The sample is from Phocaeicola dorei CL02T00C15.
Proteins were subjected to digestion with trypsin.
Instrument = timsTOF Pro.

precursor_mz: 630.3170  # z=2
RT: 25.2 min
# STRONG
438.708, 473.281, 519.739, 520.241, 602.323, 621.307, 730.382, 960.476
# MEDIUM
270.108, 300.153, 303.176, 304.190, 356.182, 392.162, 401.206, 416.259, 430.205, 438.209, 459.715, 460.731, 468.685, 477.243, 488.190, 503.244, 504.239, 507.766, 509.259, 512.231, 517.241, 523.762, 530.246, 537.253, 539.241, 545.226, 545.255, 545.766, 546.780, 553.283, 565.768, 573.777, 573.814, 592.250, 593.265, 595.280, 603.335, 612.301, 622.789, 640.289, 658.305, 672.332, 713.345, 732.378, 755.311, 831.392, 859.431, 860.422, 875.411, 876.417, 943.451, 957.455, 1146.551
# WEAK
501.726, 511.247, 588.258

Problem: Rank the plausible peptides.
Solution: LGETEQEGIAGR
Probability: 0.99
Competing matches: none found

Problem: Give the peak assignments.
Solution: 730.382 y7; 602.323 y6; 473.281 y5; 621.307 precursor-H2O²⁺; 960.476 y9; 859.431 y8; 545.255 y10²⁺; 303.176 y3; 512.231 b5-H2O; 530.246 b5; 640.289 b6-H2O; 401.206 b4; 300.153 b3; 416.259 y4; 573.777 y11²⁺; 658.305 b6; 957.455 b9; 1146.551 y11; 943.451 y9-NH3; 713.345 y7-NH3

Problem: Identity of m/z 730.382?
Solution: The m/z 730.382 peak is y7, meaning the last 7 residues (QEGIAGR), charge 1+.